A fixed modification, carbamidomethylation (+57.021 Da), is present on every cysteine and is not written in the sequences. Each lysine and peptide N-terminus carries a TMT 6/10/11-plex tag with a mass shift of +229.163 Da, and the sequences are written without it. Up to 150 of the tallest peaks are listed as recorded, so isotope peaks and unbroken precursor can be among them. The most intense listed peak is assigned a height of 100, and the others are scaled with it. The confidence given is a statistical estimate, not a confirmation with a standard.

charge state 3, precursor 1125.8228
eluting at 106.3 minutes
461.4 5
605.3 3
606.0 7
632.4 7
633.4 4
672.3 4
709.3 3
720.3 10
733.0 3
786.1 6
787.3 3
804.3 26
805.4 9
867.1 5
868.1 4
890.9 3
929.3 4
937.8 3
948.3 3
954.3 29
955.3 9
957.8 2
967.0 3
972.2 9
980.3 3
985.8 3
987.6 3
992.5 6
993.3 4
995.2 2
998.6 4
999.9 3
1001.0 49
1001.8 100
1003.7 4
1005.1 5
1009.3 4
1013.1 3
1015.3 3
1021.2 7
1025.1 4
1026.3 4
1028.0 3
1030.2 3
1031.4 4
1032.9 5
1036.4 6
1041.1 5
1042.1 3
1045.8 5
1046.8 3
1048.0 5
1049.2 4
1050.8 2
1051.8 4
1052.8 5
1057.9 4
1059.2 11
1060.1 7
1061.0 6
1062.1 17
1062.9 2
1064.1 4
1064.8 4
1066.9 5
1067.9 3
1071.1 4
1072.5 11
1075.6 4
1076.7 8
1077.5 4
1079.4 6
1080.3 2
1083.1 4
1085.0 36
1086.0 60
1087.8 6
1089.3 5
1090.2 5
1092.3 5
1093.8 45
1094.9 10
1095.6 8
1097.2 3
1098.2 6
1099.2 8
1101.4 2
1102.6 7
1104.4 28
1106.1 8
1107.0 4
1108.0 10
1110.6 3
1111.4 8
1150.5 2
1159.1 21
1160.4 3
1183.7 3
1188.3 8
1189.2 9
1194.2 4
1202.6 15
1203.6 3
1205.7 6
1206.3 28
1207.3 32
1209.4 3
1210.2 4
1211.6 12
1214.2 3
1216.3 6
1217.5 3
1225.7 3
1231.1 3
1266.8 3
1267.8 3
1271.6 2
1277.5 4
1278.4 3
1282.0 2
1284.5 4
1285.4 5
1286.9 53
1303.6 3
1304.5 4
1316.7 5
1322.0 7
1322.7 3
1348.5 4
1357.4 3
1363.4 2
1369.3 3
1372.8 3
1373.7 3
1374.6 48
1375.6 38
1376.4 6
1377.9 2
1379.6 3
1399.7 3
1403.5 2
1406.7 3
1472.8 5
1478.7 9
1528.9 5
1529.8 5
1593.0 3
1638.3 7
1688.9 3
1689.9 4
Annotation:
720.3 → y7
954.3 → y9
1284.5 → y12
1001.8 → y18 2+
1085.0 → y20 2+
1159.1 → y21 2+
1286.9 → y24 2+
804.3 → b6
972.2 → b8
1059.2 → b9
1206.3 → b10
1303.6 → b11
1374.6 → b12
1211.6 → b21 2+
1076.7 → y20-NH3 2+ or y20-H2O 2+
1202.6 → y22 2+ or b21-H2O 2+
805.4 → b6 isotope
955.3 → y9 isotope
1060.1 → b9 isotope
1375.6 → b12 isotope
Call: ADTDTAPASFPAPGCCENCGISFSGDGTQR
Estimated probability: 99%
Chemical formula: C135[13C]4H212N39[15N]O52S3
Calculated monoisotopic mass: 3374.4441 Da
Mass error: +0.7 ppm
Backbone bonds with an ion: 9 of 29
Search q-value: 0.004
Neutral mass: 3374.447 Da

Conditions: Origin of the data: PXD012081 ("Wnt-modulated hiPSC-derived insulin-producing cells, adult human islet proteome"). Sample from Homo sapiens. Proteolysis was carried out with trypsin. Fragmentation: CID; instrument: Orbitrap Fusion. Low-resolution MS/MS; allow 0.5 m/z on fragment masses.